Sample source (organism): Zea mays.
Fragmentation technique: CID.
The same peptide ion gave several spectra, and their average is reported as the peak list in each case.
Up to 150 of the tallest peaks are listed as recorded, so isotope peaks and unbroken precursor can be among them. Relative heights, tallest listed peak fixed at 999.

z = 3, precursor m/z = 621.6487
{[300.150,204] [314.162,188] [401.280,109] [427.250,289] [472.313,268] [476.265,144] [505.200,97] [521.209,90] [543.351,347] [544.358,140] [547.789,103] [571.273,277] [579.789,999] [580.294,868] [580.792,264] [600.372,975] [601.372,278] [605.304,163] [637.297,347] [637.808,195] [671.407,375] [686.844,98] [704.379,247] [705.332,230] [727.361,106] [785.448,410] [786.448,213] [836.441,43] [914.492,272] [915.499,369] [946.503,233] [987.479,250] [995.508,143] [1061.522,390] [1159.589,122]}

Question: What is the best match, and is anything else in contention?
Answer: AIELYDPM[Oxidation]ENAGAALIR, probability 0.99

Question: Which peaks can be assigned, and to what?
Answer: 314.162 b3, 401.280 y3, 427.250 b4, 472.313 y4, 521.209 ELYD internal, 543.351 y5, 544.358 y5 M+1, 547.789 y11-CH4SO++, 571.273 y11-NH3++, 579.789 y11++, 580.294 y11++ M+1, 580.792 y11++ M+2, 600.372 y6, 601.372 y6 M+1, 605.304 y12-CH4SO++, 637.297 y12++, 637.808 y12++ M+1, 671.407 y7, 705.332 b6, 785.448 y8, 786.448 y8 M+1, 914.492 y9, 1061.522 y10

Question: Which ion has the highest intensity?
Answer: The identity of the m/z 579.789 peak is y11++: the last 11 residues (PMENAGAALIR), charge 2+.